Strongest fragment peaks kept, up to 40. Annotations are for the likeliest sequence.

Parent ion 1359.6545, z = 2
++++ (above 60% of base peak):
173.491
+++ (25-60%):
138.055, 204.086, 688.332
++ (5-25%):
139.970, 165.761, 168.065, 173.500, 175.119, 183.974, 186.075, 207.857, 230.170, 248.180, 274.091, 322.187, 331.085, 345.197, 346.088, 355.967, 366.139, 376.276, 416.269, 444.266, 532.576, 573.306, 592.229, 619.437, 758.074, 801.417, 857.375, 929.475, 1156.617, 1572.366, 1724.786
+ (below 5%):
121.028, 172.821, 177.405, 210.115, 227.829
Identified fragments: 175.119 (y1), 230.170 (intact tag), 322.187 (y2), 345.197 (b1), 416.269 (a2), 444.266 (b2), 573.306 (b3), 688.332 (b4), 801.417 (b5), 857.375 (y7), 929.475 (b6)
Rank 1: [TMT6plex]-DVEDLQFTVEDLVEGGEYEFR
Conf.: probable, 90%
Modified residues: a TMT 6/10/11-plex tag on the N-terminus
Chemical formula: C118[13C]4H181N26[15N]O43
Share of listed intensity explained: 26%
Bond coverage: 9 of 20
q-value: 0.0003
Order taken from the database: F7-E14, G15-E19

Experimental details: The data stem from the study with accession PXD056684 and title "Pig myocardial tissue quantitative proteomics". Biological source: Sus scrofa domesticus. Conditions of this sample: strain: Large White; material: myocardial tissue. Cleaved with trypsin. Fragmentation by HCD; spectra measured on Orbitrap Fusion.